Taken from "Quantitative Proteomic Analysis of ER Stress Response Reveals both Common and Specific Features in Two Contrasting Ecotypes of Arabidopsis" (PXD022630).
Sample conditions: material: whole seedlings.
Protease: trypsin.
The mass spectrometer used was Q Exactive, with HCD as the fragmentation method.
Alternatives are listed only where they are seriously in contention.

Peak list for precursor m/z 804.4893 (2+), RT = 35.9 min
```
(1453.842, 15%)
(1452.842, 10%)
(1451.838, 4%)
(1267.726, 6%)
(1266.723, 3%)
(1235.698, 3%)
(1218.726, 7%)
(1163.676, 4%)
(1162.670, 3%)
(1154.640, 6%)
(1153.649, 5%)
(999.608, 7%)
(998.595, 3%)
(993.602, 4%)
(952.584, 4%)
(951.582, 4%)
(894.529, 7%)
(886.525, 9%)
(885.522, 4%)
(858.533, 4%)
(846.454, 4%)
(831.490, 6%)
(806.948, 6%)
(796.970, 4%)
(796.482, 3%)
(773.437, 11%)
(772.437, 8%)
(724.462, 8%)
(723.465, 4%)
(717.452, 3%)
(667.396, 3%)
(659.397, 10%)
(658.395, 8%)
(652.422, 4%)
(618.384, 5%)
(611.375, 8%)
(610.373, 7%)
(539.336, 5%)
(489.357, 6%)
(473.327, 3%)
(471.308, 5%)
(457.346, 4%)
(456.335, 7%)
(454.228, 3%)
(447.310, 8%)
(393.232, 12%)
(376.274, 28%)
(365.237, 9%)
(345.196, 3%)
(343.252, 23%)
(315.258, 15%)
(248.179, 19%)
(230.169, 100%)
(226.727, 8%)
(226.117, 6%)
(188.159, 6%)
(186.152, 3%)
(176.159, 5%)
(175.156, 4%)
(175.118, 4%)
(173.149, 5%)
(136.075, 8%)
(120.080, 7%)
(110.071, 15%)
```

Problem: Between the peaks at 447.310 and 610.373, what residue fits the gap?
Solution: The peaks are 163.063 apart, matching tyrosine (Y) with residue mass 163.063.

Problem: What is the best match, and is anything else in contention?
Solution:
#1 [TMT6plex]-IISDNILYAK[TMT6plex] 99%

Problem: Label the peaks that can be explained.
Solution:
136.075  immonium Y
230.169  whole tag
315.258  a1
343.252  b1
376.274  y1
447.310  y2
456.335  b2
457.346  b2 isotope
610.373  y3
658.395  b4
772.437  b5
885.522  b6
998.595  b7